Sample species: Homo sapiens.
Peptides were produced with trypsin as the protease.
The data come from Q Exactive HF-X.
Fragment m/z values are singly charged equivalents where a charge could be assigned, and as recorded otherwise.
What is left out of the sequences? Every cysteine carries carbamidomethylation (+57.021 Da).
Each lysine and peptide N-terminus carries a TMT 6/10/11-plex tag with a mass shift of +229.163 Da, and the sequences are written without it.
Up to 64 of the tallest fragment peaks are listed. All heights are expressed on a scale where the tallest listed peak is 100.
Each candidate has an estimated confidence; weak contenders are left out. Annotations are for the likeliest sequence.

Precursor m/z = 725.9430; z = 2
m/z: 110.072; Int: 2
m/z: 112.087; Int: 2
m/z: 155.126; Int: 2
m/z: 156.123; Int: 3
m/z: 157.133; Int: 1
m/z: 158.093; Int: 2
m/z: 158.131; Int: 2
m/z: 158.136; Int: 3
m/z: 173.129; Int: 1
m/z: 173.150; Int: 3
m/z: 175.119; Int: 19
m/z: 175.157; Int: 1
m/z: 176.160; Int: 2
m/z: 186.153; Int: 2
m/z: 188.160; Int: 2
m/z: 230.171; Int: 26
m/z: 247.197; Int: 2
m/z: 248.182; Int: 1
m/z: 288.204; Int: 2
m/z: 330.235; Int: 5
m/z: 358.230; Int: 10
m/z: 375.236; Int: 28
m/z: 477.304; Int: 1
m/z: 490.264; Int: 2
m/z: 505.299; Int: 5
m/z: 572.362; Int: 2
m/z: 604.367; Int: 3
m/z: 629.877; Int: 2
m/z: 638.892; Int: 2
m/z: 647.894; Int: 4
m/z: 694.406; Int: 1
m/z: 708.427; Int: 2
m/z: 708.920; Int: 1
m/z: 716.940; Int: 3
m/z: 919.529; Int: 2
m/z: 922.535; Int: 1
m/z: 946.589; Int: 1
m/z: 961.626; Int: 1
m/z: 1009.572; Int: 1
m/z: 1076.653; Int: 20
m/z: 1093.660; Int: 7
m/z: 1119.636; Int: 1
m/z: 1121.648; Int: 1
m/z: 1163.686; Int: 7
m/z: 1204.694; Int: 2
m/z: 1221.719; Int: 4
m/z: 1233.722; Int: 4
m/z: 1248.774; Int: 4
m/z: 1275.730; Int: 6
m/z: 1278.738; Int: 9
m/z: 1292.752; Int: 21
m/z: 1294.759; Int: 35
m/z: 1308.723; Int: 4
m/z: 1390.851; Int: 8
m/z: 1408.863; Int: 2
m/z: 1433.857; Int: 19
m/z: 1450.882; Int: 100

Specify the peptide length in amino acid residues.
Peptide length = 8 residues.

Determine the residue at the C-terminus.
R, arginine.

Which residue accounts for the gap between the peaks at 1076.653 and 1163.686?
The interval measures 87.033 and matches serine (S), residue mass 87.032.

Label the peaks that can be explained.
imm R-NH3 = 112.087; y1-NH3 = 158.093; y1 = 175.119; intact tag = 230.171; y2 = 288.204; a1 = 330.235; b1 = 358.230; y3 = 375.236; a2 = 477.304; y4 = 490.264; b2 = 505.299; internal-VKD = 572.362; b3 = 604.367; b7++ = 638.892; parent-H2O++ = 716.940; y6 = 946.589; b4 = 961.626; b5 = 1076.653; y7 = 1093.660; b6 = 1163.686; parent = 1450.882

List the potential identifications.
QFVKDSIR
P(correct): 99%

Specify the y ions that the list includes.
y1, y2, y3, y4, y6 and y7.

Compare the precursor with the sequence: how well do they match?
Computed m/z 725.9427, giving +0.3 ppm error.

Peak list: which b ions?
b1, b2, b3, b4, b5, b6 and b7.